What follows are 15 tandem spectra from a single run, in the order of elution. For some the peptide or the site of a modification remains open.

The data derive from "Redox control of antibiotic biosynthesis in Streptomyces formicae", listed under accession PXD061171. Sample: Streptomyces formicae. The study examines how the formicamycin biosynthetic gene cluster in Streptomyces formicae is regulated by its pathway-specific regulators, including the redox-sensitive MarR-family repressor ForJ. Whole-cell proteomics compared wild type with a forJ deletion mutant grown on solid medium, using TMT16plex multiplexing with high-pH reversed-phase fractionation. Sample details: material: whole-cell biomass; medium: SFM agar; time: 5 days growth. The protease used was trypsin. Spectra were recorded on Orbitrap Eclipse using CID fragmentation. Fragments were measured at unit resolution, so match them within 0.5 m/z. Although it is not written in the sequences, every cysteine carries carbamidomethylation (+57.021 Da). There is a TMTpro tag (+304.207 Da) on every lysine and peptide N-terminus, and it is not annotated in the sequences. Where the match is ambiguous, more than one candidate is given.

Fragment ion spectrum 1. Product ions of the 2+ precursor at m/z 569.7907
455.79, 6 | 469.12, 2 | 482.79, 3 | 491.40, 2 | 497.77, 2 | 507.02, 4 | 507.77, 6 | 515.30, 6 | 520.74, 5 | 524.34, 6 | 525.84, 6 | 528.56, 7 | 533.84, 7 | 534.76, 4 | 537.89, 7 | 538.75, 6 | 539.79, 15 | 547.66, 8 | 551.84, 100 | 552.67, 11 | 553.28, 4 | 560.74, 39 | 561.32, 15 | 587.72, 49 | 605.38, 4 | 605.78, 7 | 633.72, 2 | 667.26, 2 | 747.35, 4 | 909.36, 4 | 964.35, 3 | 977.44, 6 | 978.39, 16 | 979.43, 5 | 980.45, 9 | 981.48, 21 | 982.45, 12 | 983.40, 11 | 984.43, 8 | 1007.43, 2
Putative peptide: GTFHGCR (very likely, 90%)
Explained peaks:
  560.74 parent-H2O 2+
  747.35 b4
  964.35 b6

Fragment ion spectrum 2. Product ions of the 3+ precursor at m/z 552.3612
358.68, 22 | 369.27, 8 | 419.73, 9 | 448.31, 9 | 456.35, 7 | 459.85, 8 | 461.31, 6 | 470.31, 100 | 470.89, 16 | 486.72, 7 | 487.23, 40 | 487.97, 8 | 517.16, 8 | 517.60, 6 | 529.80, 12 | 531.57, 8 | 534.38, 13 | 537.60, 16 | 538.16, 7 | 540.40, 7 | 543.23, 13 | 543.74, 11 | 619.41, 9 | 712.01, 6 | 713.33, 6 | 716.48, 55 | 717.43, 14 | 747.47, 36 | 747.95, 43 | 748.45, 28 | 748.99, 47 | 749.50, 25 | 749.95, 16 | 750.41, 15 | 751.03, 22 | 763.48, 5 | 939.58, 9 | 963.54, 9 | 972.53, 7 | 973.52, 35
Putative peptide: KTTPPAK (very likely, 95%)
Explained peaks:
  358.68 y4 2+
  369.27 b1 2+
  419.73 b2 2+
  459.85 y6 2+
  470.31 b3 2+
  619.41 y3
  716.48 y4
  717.43 y4 13C
  939.58 b3

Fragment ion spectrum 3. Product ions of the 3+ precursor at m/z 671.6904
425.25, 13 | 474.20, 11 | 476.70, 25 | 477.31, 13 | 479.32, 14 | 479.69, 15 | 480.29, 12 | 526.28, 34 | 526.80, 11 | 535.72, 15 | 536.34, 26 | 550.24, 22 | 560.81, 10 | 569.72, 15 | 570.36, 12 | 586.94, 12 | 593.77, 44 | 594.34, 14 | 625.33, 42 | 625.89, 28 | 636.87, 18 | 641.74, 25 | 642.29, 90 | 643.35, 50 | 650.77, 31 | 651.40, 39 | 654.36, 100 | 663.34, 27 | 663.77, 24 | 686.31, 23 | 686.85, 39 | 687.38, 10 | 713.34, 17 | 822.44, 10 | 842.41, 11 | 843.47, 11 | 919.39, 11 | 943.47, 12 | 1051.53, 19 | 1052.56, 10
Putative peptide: HDGTLELTEAPAPTTR (very likely, 90%)
Explained peaks:
  474.20 y4
  479.32 b6 2+
  535.72 b7 2+
  593.77 y11 2+
  642.29 y6
  643.35 y6 13C
  650.77 b9 2+
  686.85 b10 2+
  713.34 y7
  842.41 y8
  943.47 y9

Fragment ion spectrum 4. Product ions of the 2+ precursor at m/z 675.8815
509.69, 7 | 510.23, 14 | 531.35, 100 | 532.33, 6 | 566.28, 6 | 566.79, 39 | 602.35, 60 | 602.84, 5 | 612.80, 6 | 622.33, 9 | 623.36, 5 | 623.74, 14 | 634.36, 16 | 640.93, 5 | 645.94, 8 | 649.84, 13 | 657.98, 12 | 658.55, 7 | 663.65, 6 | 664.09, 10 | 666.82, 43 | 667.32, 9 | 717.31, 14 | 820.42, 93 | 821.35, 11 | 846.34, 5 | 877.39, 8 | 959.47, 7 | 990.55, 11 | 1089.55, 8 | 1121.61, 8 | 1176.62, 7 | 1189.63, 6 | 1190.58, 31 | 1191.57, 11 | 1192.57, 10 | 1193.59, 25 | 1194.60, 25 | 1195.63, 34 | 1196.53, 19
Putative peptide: SLEADGLVSR (near certain, 99%)
Explained peaks:
  531.35 y5
  532.33 y5 13C
  634.36 b3
  666.82 parent-H2O 2+
  717.31 y7
  820.42 b5
  821.35 b5 13C
  846.34 y8
  877.39 b6
  959.47 y9
  990.55 b7
  1089.55 b8
  1176.62 b9

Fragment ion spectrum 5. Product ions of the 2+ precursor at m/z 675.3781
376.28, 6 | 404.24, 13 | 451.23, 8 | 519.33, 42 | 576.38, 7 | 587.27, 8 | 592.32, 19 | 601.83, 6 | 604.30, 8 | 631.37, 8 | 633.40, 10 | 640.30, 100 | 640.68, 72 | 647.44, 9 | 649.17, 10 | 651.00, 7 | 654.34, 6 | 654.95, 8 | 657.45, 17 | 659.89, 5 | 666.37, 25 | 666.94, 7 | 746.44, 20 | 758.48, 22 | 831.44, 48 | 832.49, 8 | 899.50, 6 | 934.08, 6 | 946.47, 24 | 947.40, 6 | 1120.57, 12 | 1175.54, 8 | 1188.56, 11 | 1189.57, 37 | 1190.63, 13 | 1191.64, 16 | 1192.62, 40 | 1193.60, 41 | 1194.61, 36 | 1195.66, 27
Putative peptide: VDGGLPANFR (near certain, 99%)
Explained peaks:
  376.28 a1
  404.24 b1
  519.33 b2
  576.38 b3
  587.27 y5-NH3
  604.30 y5
  633.40 b4
  666.37 parent-H2O 2+
  746.44 b5
  831.44 y8
  832.49 y8 13C
  946.47 y9
  947.40 y9 13C
  1175.54 b9

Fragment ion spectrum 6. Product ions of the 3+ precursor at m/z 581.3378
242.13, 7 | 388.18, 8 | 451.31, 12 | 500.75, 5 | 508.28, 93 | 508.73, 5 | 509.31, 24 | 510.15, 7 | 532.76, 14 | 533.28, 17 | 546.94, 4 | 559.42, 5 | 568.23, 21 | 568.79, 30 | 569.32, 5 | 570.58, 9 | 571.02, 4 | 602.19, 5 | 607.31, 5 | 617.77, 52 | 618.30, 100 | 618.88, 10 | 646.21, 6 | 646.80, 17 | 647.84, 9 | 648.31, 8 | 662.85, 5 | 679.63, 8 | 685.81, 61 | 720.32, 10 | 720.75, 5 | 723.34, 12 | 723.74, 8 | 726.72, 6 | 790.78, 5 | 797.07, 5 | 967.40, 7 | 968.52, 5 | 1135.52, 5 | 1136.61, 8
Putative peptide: VLGYDDPAVGK (very likely, 90%)
Explained peaks:
  388.18 y5 2+
  451.31 y1
  508.28 y2
  533.28 b7 2+
  559.42 b8-H2O 2+
  568.79 b8 2+
  607.31 y3
  618.30 b9 2+
  646.80 b10 2+
  967.40 b6
  968.52 b6 13C
  1135.52 b8

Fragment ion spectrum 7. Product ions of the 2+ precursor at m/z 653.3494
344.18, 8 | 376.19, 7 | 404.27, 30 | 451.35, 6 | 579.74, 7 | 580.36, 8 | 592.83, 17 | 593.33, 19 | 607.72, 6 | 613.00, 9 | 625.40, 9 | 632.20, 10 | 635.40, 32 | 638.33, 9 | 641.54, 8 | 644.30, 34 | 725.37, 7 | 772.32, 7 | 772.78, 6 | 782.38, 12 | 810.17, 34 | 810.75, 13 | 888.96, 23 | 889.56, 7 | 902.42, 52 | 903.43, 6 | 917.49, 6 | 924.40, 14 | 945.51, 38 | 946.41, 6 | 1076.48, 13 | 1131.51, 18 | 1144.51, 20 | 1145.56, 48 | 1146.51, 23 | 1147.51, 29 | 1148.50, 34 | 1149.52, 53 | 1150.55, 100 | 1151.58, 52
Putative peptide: VSFSGYWR (near certain, 99%)
Explained peaks:
  344.18 y2-NH3
  376.19 a1
  404.27 b1
  638.33 b3
  644.30 parent-H2O 2+
  725.37 b4
  782.38 b5
  902.42 y7
  903.43 y7 13C
  917.49 a6
  945.51 b6
  946.41 b6 13C
  1131.51 b7

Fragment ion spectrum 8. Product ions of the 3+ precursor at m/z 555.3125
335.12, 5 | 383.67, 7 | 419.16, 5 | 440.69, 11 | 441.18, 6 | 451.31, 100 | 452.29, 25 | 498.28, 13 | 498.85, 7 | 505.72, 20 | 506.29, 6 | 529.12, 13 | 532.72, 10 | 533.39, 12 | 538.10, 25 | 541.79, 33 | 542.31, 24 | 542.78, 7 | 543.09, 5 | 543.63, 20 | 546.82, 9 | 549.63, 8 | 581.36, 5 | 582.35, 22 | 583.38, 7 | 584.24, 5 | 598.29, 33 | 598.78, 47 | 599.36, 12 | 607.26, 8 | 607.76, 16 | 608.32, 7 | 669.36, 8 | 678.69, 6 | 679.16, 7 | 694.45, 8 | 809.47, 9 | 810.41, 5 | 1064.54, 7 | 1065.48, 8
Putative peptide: LYIDADSMK (near certain, 99%)
Explained peaks:
  335.12 y3 2+
  383.67 y4-H2O 2+
  440.69 b5 2+
  451.31 y1
  452.29 y1 13C
  498.28 b6 2+
  532.72 b7-H2O 2+
  541.79 b7 2+
  581.36 b2
  582.35 y2
  583.38 y2 13C
  598.78 b8-H2O 2+
  607.76 b8 2+
  669.36 y3
  694.45 b3
  809.47 b4
  810.41 b4 13C
  1064.54 b7-H2O

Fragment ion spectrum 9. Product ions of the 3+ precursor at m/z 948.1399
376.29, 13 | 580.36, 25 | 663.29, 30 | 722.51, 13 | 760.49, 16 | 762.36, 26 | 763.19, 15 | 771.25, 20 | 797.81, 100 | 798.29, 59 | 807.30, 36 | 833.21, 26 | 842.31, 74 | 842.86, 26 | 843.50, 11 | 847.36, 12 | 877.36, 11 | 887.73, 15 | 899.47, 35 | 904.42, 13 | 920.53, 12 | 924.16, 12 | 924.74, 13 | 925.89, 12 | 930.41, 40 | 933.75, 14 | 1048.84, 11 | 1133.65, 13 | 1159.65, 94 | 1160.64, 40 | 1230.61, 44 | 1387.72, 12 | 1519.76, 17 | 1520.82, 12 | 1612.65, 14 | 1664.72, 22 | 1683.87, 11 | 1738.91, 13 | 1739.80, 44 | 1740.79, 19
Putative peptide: ADAEQYEDVDTAAPYPGLVSLGTR (toss-up, 60%) / another sequence or form (toss-up, 40%)
Explained peaks:
  376.29 b1
  580.36 y11 2+
  663.29 a4 or b9 2+
  771.25 b11 2+
  797.81 b12-H2O 2+
  807.30 b12 2+
  842.31 b13 2+
  899.47 y9
  1159.65 y11
  1160.64 y11 13C
  1230.61 y12
  1612.65 b12
  1683.87 b13

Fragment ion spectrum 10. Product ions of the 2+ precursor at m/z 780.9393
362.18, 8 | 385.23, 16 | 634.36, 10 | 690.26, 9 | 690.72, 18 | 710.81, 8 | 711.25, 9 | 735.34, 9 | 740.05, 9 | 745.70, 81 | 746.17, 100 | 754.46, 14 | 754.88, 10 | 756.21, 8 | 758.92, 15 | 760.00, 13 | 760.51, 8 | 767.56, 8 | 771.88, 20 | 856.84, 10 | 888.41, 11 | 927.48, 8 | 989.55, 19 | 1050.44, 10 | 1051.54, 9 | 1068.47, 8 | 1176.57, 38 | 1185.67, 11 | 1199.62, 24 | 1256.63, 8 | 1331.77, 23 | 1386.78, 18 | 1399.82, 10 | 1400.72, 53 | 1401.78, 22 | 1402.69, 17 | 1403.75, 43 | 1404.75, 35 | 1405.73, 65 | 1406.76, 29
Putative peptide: GPLTSWTEPLR (very likely, 90%)
Explained peaks:
  362.18 b1
  385.23 y3
  760.51 b5
  771.88 parent-H2O 2+
  888.41 y7
  989.55 y8
  1176.57 b8
  1199.62 y10
  1386.78 b10

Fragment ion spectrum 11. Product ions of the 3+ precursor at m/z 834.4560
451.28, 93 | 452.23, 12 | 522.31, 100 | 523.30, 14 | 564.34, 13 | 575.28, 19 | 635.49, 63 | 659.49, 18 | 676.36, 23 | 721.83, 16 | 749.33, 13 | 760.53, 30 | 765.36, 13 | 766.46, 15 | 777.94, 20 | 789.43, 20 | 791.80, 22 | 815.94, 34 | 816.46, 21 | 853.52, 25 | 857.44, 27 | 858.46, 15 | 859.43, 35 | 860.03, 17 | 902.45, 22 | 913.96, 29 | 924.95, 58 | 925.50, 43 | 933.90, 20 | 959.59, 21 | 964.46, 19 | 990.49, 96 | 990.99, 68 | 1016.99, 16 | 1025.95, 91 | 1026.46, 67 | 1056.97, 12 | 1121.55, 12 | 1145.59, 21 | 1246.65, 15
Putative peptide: AALVQATWTGDTESMIAK (near certain, 99%)
Explained peaks:
  451.28 y1
  452.23 y1 13C
  522.31 y2
  523.30 y2 13C
  635.49 y3
  659.49 b4
  760.53 b12 2+
  766.46 y4
  815.94 b13-H2O 2+
  853.52 y5
  859.43 b14-H2O 2+
  924.95 b15-H2O 2+
  933.90 b15 2+
  959.59 b7
  964.46 y6-H2O
  990.49 b16 2+
  1016.99 b17-H2O 2+
  1025.95 b17 2+
  1145.59 b8
  1246.65 b9

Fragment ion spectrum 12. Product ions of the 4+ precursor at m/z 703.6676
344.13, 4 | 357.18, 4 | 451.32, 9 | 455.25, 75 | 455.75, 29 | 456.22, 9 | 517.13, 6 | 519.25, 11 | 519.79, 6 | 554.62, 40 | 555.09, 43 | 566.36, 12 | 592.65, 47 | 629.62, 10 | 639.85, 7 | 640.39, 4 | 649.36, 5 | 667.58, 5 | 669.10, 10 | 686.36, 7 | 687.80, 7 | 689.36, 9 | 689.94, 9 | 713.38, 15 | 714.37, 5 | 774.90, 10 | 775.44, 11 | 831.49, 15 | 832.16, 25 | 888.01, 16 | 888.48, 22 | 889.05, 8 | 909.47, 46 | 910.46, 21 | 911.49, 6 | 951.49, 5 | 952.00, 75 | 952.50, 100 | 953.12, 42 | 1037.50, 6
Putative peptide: VKDIDVVGNLLQPVM[+15.9949]DK (near certain, 99%)
Explained peaks:
  357.18 y3 2+
  451.32 y1
  455.25 y5 2+
  519.25 y6 2+
  566.36 y2
  639.85 b6 2+
  689.36 y9 2+ or b7 2+
  713.38 y3
  714.37 y3 13C
  775.44 b9 2+
  831.49 b10 2+
  888.48 b11 2+
  909.47 y5
  910.46 y5 13C
  951.49 b3
  952.50 b12 2+
  1037.50 y6

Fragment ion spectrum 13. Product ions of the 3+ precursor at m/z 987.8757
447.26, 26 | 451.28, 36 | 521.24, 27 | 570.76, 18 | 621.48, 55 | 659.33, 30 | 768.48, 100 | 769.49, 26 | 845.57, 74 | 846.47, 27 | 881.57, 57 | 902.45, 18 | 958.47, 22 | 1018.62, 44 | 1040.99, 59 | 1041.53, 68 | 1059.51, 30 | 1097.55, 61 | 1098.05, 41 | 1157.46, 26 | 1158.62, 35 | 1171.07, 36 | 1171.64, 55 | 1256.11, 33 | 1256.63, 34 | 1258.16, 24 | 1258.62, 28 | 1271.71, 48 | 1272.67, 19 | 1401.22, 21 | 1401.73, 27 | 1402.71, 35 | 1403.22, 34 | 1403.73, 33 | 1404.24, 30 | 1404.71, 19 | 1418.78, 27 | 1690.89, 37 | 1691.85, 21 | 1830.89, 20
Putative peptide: AAPDADITVIGNTGDDIHLFGLK (near certain, 99%)
Explained peaks:
  447.26 b2
  451.28 y1
  621.48 y3
  659.33 b4
  768.48 y4
  769.49 y4 13C
  845.57 b6
  846.47 b6 13C
  881.57 y5
  902.45 y14 2+
  958.47 b7
  1018.62 y6
  1040.99 b18 2+
  1059.51 b8
  1097.55 b19 2+
  1158.62 b9
  1171.07 b20 2+
  1256.63 b22 2+
  1258.62 y21 2+
  1271.71 b10
  1272.67 b10 13C
  1401.73 y10-NH3
  1418.78 y10
  1690.89 y13
  1691.85 y13 13C
  1830.89 b16

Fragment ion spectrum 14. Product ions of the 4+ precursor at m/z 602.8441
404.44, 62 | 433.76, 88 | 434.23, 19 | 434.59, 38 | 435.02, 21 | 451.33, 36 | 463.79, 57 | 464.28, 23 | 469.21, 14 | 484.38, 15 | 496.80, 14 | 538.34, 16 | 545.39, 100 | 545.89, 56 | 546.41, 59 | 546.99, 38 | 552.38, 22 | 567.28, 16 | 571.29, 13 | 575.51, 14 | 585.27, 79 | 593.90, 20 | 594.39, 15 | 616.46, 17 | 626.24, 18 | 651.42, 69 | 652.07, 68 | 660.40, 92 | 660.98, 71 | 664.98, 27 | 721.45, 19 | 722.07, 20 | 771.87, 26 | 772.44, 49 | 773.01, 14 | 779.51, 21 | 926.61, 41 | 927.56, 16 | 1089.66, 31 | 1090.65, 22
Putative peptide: VIVYFYPAALTPGCTK (near certain, 99%)
Explained peaks:
  404.44 b1
  433.76 y5 2+
  451.33 y1
  484.38 y6 2+
  552.38 y2
  593.90 b7 2+
  616.46 b3
  660.40 y10 2+
  664.98 b9 2+
  721.45 b10 2+
  772.44 b11 2+
  779.51 b4
  926.61 b5
  927.56 b5 13C
  1089.66 b6
  1090.65 b6 13C

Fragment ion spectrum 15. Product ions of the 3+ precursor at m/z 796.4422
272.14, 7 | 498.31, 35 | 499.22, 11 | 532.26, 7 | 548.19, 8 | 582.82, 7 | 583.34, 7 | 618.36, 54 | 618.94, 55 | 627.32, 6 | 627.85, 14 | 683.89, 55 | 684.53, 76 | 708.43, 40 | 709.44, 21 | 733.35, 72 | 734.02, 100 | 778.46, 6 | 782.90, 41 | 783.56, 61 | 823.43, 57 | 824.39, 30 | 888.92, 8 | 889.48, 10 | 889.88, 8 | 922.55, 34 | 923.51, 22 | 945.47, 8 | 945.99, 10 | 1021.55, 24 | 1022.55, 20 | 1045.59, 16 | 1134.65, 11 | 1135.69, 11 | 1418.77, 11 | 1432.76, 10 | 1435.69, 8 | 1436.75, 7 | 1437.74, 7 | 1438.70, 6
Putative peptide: TSTWSTLTAIVVDPLPEPR (very likely, 90%)
Explained peaks:
  272.14 y2
  498.31 y4
  499.22 y4 13C
  618.36 b9-H2O 2+
  627.32 b9 2+
  683.89 b10 2+
  708.43 y6
  709.44 y6 13C
  733.35 b11 2+
  782.90 b12 2+
  823.43 y7
  824.39 y7 13C
  889.48 b14 2+
  922.55 y8
  923.51 y8 13C
  945.99 b15 2+
  1021.55 y9
  1022.55 y9 13C
  1134.65 y10